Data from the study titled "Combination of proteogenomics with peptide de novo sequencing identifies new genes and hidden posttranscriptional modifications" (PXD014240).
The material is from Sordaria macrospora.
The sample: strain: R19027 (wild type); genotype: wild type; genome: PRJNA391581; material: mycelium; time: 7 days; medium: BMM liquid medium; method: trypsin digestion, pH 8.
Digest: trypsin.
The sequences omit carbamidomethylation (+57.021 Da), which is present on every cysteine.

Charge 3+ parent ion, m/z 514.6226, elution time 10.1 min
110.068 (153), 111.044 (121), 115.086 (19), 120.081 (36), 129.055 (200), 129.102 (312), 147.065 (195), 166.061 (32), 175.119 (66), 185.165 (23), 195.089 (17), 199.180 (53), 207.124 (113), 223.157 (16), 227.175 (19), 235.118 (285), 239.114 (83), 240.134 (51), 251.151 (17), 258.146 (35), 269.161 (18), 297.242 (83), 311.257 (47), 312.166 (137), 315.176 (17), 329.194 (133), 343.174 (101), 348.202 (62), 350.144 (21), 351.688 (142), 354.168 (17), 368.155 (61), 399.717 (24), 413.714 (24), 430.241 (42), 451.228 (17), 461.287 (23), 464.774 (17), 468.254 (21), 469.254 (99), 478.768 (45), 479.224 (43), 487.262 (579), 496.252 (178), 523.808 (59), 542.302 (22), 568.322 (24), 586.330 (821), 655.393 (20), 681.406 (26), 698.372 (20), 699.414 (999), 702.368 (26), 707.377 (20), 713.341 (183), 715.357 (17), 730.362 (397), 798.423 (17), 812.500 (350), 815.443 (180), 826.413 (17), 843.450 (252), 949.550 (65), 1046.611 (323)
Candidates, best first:
#1 KETHPHIIVGTPGR (almost certain)
Explained intensity: 76%
Bonds covered: 11 of 13
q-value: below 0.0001
Protein's organism: Sordaria macrospora
Termini: one end was not made by the enzyme
Order not shown by the fragments: T3-H4, P12-G13
Peak assignments:
175.119: y1
199.180: internal II-CO
207.124: internal HP-CO
223.157: internal HI-CO
227.175: internal II
235.118: internal HP
239.114: internal TH
240.134: b2-H2O
251.151: internal HI
258.146: b2
312.166: y3-NH3
329.194: y3
348.202: internal PHI
350.144: internal ETH-H2O
368.155: internal ETH
413.714: b7-NH3^2+
430.241: y4
461.287: internal PHII
468.254: a4
469.254: y5-H2O
478.768: b8^2+
479.224: b4-NH3
487.262: y5
496.252: b4
523.808: y10^2+
568.322: y6-H2O
586.330: y6
681.406: y7-H2O
698.372: y13-H2O^2+
699.414: y7
702.368: a6
707.377: y13^2+
713.341: b6-NH3
730.362: b6
812.500: y8
826.413: b7-NH3
843.450: b7
949.550: y9
1046.611: y10